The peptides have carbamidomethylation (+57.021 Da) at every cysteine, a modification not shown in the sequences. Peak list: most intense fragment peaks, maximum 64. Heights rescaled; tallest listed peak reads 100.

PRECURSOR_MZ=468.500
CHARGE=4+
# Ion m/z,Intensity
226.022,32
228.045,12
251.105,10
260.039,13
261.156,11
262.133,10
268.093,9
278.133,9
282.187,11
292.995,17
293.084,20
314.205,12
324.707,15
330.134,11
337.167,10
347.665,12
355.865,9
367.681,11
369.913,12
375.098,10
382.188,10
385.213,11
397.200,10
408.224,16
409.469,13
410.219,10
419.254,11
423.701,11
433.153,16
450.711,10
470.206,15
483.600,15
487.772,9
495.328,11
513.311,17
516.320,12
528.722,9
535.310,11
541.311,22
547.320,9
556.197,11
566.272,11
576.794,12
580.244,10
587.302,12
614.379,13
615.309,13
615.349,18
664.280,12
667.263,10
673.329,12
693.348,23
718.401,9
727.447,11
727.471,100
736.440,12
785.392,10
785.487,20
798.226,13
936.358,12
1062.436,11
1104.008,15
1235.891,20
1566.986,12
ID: RLDGVVQVAAVNCDLNK (confidence 0.60)
Precursor neutral mass: 1869.971 Da
Assignments:
541.311 → b5
513.311 → a5
261.156 → y2
385.213 → b3

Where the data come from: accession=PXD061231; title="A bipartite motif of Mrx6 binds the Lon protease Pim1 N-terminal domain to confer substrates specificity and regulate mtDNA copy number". Sample species: Saccharomyces cerevisiae. The study asks how the Pet20-domain protein Mrx6, with Pet20 and Mam33, regulates mitochondrial DNA copy number in budding yeast through the Lon protease Pim1. Mitochondrial proteomes and immunoprecipitates from wild-type and mutant strains were analysed by LC-MS/MS to find proteins stabilised when the Mrx6-Pim1 interaction is lost. Sample details: material: mitochondria. The protease here was trypsin. Data acquired on impact II. Note that fragments of known charge are reported as if singly charged.